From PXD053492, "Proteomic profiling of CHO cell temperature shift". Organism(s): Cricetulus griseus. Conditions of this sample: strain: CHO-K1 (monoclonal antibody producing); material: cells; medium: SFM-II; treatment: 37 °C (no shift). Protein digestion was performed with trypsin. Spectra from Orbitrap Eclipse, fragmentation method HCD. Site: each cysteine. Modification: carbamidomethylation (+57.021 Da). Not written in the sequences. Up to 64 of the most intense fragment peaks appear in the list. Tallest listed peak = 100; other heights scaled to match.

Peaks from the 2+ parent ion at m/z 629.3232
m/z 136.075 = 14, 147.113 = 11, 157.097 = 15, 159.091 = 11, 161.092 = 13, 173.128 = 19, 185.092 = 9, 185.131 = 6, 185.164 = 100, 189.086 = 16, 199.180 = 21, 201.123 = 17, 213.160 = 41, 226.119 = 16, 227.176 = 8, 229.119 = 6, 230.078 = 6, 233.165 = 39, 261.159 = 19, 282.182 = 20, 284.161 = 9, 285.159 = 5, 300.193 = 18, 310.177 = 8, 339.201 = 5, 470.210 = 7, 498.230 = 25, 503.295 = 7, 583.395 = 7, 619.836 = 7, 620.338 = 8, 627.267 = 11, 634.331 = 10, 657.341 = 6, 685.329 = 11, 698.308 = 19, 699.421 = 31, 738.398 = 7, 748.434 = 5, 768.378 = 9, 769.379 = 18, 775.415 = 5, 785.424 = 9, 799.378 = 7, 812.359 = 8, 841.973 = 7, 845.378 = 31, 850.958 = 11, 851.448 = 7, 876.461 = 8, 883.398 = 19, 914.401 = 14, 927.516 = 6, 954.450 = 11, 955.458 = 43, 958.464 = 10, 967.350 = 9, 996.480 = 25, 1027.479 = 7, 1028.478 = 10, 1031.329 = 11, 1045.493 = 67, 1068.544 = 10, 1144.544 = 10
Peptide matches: {"IVSLFAEHNDL": "99%"}
Modified residues: none
Mass error: -6.6 ppm
Backbone bonds with an ion: 6 of 10
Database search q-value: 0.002
Protein match: protein-synthesizing GTPase (Eif2s3, G3HQ45)
Residues: 318-328
Termini: one end was not made by the enzyme
Residues whose order the peaks leave open: I1-V2, H8-L11
What each peak is:
ion	m/z
a2+	185.164
b2+	213.160
y2-H2O+	229.119
b3-H2O+	282.182
b3+	300.193
y4+	498.230
y5+	627.267
y6+	698.308
y7+	845.378
y8+	958.464
y9-H2O+	1027.479
y9+	1045.493